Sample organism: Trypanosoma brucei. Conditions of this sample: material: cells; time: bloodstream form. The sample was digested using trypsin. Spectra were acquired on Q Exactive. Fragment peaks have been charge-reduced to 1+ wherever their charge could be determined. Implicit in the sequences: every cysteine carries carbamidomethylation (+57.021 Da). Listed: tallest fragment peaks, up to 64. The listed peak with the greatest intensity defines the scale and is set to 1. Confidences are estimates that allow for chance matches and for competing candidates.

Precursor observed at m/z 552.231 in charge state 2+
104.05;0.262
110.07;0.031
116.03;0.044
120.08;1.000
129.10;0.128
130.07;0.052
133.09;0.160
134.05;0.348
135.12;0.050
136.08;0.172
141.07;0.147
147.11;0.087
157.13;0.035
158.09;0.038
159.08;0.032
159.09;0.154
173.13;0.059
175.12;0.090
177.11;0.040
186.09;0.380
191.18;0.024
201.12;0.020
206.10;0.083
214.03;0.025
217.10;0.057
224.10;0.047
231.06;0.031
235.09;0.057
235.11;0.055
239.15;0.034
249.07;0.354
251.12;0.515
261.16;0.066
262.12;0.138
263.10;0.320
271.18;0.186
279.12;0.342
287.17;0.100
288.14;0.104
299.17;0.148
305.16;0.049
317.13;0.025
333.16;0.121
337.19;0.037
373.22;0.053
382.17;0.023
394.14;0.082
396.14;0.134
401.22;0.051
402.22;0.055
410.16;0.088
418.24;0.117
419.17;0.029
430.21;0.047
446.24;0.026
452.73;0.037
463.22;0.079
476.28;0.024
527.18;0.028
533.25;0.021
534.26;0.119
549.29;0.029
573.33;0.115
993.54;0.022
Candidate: GGALFMMFDD
ID confidence: almost certain, 99%
Mods: none | Molecular formula: C49H70N10O15S2 | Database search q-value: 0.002 | Protein match: Sodium stibogluconate resistance protein (Tb07.27E10.660, Q57ZF5) | Position in protein: 486-495 | Observed mass: 1102.447 Da | Cleavage: one end was not made by the enzyme
What each peak is: 134.05 = y_1; 249.07 = y_2; 396.14 = y_3; 527.18 = y_4; 186.09 = b_3; 299.17 = b_4; 446.24 = b_5; 116.03 = y_1-H2O; 231.06 = y_2-H2O; 158.09 = a_3; 271.18 = a_4; 418.24 = a_5; 394.14 = int(MFD); 410.16 = int(FMM); 104.05 = immonium M; 120.08 = immonium F